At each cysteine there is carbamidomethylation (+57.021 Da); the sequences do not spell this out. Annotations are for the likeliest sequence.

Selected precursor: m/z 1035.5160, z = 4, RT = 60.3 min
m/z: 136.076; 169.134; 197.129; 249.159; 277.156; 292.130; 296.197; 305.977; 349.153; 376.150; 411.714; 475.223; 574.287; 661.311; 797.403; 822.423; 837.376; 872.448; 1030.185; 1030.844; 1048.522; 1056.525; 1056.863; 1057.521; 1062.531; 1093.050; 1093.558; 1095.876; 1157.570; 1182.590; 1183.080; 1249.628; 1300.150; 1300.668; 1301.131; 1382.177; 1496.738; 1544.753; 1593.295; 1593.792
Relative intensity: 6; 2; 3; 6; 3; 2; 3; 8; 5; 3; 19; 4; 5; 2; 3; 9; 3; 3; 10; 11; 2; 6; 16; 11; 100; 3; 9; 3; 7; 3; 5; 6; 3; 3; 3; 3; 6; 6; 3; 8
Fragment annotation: 822.42 (y7) | 411.71 (y7^2+) | 1057.52 (y19^2+) | 1093.05 (y20^2+) | 1157.57 (y21^2+) | 1249.63 (y23^2+) | 1300.15 (y24^2+) | 1544.75 (y29^2+) | 1030.19 (y29^3+) | 1593.30 (y30^2+) | 1062.53 (y30^3+) | 277.16 (b2) | 1048.52 (y19-18^2+) | 837.38 (b7-18) | 249.16 (a2) | 169.13 (int. VP-28) | 197.13 (int. VP) | 292.13 (int. YQ) | 136.08 (imm Y) | 1593.79 (y30^2+ isotope)
Sequence: LYTEGYQVPPGATYTAIEAPKGEFGVYLVSDGSSRPYR
Match probability: 0.60
Next best: -

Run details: Organism(s): Homo sapiens. Recorded for this sample: run type: fraction series; material: kidney cortex biopsy, pooled; fraction: gel slice 14. Proteins were digested with trypsin. The data come from Q Exactive HF.